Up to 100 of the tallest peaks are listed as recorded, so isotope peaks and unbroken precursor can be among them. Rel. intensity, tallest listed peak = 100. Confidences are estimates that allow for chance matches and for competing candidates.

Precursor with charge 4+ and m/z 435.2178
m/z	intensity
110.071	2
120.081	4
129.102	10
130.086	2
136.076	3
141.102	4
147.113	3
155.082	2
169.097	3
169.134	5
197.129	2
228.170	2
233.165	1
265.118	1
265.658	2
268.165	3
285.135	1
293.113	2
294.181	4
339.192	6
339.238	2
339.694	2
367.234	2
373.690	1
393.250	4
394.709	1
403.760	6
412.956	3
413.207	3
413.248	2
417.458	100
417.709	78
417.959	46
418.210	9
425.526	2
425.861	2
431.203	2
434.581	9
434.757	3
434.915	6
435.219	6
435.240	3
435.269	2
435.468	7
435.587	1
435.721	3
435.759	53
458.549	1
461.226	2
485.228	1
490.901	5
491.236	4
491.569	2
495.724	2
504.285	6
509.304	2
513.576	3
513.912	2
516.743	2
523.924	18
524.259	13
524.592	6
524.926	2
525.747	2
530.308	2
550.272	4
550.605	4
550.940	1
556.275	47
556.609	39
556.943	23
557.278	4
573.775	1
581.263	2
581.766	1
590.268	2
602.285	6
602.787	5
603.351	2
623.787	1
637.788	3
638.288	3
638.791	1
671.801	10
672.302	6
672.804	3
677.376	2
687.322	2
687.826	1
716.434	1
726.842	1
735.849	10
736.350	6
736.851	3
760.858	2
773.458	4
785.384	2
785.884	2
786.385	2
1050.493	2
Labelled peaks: y1 (147.113) | y2 (294.181) | y3 (393.250) | y3^2 (197.129) | y4 (530.308) | y4^2 (265.658) | y5 (677.376) | y5^2 (339.192) | y7^2 (461.226) | y8 (1050.493) | y8^2 (525.747) | y9^2 (590.268) | y10^2 (671.801) | y11^2 (735.849) | y11^3 (490.901) | y12^2 (785.384) | y12^3 (523.924) | y13^3 (556.275) | y13^4 (417.458) | b2 (169.097) | b3 (268.165) | y1-H2O (129.102) | y1-NH3 (130.086) | y6-H2O^2 (394.709) | y8-H2O^2 (516.743) | y9-H2O^2 (581.263) | y11-H2O^2 (726.842) | a2 (141.102) | precursor^4 (435.219) | Imm-H (110.071) | Imm-F (120.081) | Imm-Y (136.076) | y5^2 iso1 (339.694) | y13^4 iso1 (417.709) | y13^4 iso2 (417.959) | y13^4 iso3 (418.210) | precursor^4 iso1 (435.468) | precursor^4 iso2 (435.721) | y11^3 iso1 (491.236) | y11^3 iso2 (491.569) | y12^3 iso1 (524.259) | y12^3 iso2 (524.592) | y12^3 iso3 (524.926) | y13^3 iso1 (556.609) | y13^3 iso2 (556.943) | y13^3 iso3 (557.278) | y9-H2O^2 iso1 (581.766) | y10^2 iso1 (672.302) | y10^2 iso2 (672.804) | y11^2 iso1 (736.350) | y11^2 iso2 (736.851) | y12^2 iso1 (785.884) | y12^2 iso2 (786.385)
Sequence: APVKYEEDEFHVFK (near certain, 99%)
Formula: C82H116N18O24 | Calculated mass: 1736.8410 Da | Error: +0.6 ppm | Explained intensity: 75% | Measured neutral mass: 1736.842 Da | Residues whose order the peaks leave open: D8-E9

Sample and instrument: Conditions of this sample: run type: standard. The spectra were recorded with HCD fragmentation. The peptides are synthetic standards.